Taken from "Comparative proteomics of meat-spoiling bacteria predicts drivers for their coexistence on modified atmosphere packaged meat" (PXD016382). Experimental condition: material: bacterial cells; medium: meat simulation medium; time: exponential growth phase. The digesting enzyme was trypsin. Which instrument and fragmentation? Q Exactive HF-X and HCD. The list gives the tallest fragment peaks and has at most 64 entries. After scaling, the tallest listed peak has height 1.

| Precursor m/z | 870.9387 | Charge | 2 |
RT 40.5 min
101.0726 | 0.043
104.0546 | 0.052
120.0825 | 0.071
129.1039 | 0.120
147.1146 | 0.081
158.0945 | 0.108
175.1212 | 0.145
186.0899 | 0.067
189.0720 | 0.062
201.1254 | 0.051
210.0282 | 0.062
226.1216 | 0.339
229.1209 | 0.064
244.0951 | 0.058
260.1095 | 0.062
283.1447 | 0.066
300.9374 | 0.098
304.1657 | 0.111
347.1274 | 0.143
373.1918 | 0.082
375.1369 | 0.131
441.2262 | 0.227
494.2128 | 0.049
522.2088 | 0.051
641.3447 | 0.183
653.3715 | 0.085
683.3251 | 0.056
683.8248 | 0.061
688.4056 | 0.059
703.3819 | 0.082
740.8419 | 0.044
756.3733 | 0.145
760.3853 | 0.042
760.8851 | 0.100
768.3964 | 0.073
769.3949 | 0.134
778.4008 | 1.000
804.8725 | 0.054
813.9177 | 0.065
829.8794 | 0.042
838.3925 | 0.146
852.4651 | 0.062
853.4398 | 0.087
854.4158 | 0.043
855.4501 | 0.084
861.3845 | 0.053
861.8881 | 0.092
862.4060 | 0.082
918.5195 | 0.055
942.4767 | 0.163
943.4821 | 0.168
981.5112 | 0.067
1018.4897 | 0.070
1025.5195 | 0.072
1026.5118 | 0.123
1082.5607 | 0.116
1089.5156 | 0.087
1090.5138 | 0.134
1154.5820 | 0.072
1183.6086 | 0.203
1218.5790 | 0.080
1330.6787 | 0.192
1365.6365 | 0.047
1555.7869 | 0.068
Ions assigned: 147.1146 (y(1)); 653.3715 (y(6)); 768.3964 (y(7)); 981.5112 (y(9)); 1082.5607 (y(10)); 1183.6086 (y(11)); 1330.6787 (y(12)); 1555.7869 (y(14)); 778.4008 (y(14)++); 813.9177 (y(15)++); 186.0899 (b(2)); 283.1447 (b(3)); 129.1039 (y(1)-H2O); 769.3949 (y(14)-H2O++); 158.0945 (a(2)); 373.1918 (internal PQF); 101.0726 (immonium Q); 120.0825 (immonium F)
Proposed sequence: NAPQFTTNVDSFSGKK
ID confidence: 99%
Chemical formula: C76H117N21O26 | Monoisotopic mass: 1739.8479 Da | Backbone bonds with an ion: 10 of 15 | Observed mass: 1739.863 Da | Residues the ladder does not order: N8-V9, S11-K15
Another precursor seems to contribute: MGADFQM(ox)SVDSIHER, 2+, precursor 869.89. Ions: 175.1212 (y(1)); 189.0720 (b(2)); 260.1095 (b(3)); 304.1657 (y(2)); 375.1369 (b(4)); 441.2262 (y(3)); 522.2088 (b(5)); 641.3447 (y(5)); 756.3733 (y(6)); 942.4767 (y(8)); 1089.5156 (y(9))